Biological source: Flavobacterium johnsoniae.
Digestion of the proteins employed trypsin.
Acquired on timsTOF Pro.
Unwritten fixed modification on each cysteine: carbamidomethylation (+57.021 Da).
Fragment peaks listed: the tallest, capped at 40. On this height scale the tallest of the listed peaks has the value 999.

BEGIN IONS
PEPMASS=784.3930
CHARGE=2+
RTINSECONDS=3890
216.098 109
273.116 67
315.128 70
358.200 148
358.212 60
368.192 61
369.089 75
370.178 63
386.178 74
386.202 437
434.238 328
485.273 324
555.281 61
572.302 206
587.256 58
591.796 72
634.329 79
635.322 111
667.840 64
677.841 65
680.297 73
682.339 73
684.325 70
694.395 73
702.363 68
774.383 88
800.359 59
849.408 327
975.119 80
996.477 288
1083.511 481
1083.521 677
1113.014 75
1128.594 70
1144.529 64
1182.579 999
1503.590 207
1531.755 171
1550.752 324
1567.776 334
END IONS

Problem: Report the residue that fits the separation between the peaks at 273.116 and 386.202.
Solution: The gap is 113.086, which matches leucine or isoleucine (L/I), residue mass 113.084.

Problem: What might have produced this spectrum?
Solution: NTGIVSFTNAEWTK
Probability: 99%

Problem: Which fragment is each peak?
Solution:
  434.238 y3
  634.329 y5
  849.408 y7
  996.477 y8
  1083.511 y9
  1182.579 y10
  591.796 y10^2
  216.098 b2
  273.116 b3
  386.202 b4
  485.273 b5
  572.302 b6
  667.840 y12-H2O^2
  368.192 b4-H2O
  555.281 b6-NH3
  1567.776 p
  315.128 int. NAE